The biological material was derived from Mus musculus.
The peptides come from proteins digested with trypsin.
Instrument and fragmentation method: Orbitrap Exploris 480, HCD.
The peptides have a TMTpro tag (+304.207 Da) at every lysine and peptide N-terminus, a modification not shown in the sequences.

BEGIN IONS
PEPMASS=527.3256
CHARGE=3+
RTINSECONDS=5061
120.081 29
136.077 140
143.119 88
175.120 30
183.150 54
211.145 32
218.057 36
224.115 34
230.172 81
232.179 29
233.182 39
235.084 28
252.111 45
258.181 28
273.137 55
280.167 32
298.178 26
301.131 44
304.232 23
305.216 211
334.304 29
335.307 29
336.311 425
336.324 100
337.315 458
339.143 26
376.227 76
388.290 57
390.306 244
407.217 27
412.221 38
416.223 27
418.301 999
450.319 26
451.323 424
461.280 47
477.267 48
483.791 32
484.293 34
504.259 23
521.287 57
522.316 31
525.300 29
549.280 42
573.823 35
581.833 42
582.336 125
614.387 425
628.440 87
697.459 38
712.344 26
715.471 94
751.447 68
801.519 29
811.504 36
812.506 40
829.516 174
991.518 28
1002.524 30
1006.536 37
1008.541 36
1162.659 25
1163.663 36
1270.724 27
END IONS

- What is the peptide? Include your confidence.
  IPLSNHYK (confidence 99%)

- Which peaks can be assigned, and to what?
  451.323 y1; 614.387 y2; 751.447 y3; 376.227 y3++; 1162.659 y7; 581.833 y7++; 418.301 b1; 628.440 b3; 715.471 b4; 829.516 b5; 483.791 b6++; 697.459 b4-H2O; 811.504 b5-H2O; 390.306 a1; 801.519 a5; 183.150 int. PL-CO; 211.145 int. PL; 224.115 int. NH-CO; 252.111 int. NH; 273.137 int. HY-CO; 280.167 int. PLS-H2O; 298.178 int. PLS; 301.131 int. HY; 339.143 int. SNH; 412.221 int. PLSN; 549.280 int. PLSNH; 712.344 int. PLSNHY; 136.077 Y immonium; 305.216 intact tag; 484.293 b6++ iso1

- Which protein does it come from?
  Oxysterol-binding protein-related protein 11 (Osbpl11, Q8CI95), residues 305 to 312.

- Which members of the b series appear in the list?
  b1, b3, b4, b5 and b6.